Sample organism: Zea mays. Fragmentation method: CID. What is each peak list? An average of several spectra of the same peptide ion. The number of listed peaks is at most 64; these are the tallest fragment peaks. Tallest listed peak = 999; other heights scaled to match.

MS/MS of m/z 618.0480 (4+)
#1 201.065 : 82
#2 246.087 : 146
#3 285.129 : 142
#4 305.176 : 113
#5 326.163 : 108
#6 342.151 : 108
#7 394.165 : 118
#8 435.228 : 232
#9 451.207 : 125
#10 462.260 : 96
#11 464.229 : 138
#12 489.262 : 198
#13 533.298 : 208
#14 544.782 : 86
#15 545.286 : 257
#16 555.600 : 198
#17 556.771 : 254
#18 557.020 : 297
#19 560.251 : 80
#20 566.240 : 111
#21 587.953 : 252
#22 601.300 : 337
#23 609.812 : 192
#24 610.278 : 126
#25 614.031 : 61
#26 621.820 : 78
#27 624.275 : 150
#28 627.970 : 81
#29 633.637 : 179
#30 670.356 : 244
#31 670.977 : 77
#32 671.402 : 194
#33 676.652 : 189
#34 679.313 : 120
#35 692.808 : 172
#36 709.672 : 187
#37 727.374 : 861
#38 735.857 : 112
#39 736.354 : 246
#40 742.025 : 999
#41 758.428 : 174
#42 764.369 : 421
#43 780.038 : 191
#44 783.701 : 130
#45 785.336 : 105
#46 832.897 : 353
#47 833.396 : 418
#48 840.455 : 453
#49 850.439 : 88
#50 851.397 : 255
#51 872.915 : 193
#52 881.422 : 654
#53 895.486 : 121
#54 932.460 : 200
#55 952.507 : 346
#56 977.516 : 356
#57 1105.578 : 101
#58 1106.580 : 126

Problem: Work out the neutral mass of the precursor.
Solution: 2468.163 Da, from (m/z − 1.00728) × 4.

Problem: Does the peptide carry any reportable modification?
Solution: No, nothing to report.

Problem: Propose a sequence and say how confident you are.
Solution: MNPVEHPHGGGNHQHIGHASTVR (confidence 99%)

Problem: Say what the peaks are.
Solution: 246.087 [b2], 326.163 [int. PVE], 462.260 [y4], 489.262 [y9 2+], 533.298 [y5], 544.782 [y10-NH3 2+], 555.600 [y16 3+], 556.771 [y21 4+], 557.020 [y21 4+ isotope], 587.953 [y17 3+], 621.820 [y11 2+], 633.637 [y18 3+], 670.356 [y6], 676.652 [y19 3+], 709.672 [y20 3+], 727.374 [y7], 735.857 [y14 2+], 742.025 [y21 3+], 764.369 [y15 2+], 780.038 [y22 3+], 832.897 [y16 2+], 833.396 [y16 2+ isotope], 840.455 [y8], 872.915 [y17-NH3 2+], 881.422 [y17 2+], 977.516 [y9], 1105.578 [y10], 1106.580 [y10 isotope]